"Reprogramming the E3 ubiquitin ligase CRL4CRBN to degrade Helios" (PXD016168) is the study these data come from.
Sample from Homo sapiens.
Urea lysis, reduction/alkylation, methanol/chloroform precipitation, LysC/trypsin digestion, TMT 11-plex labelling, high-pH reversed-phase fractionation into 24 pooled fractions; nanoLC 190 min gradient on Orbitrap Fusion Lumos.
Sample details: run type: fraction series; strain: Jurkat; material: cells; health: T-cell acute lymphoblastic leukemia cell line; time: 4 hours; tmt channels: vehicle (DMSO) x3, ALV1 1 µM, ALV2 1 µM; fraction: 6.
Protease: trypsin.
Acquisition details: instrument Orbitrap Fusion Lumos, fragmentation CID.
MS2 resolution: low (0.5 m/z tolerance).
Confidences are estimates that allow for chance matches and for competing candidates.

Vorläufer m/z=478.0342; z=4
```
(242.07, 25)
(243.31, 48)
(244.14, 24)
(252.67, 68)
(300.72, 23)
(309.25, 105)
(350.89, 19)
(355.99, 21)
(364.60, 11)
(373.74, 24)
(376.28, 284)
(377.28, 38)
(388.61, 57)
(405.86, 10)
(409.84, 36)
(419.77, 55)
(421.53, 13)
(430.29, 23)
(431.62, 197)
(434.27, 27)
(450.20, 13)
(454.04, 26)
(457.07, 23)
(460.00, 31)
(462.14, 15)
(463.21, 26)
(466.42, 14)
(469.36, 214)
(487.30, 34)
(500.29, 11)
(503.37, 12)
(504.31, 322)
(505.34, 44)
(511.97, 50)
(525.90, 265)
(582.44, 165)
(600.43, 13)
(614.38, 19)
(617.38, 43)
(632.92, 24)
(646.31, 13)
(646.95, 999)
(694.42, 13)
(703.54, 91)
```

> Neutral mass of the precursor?
The neutral mass is 1908.108 Da, from (m/z − 1.00728) × 4.

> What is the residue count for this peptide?
It has 12 residues.

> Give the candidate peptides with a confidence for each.
1. [+229.1629]-HEVDQLVLELQK[+229.1629] (99%)

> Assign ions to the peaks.
y3²⁺ = 309.25, y1 = 376.28, y1+i = 377.28, y2-NH3 = 487.30, y2 = 504.31, y2+i = 505.34, b7²⁺ = 525.90, b8²⁺ = 582.44, y3 = 617.38, b9²⁺ = 646.95, b10²⁺ = 703.54

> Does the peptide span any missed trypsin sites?
Count: 0.

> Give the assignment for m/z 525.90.
At m/z 525.90: b7²⁺, corresponding to the first 7 residues (HEVDQLV), charge 2+.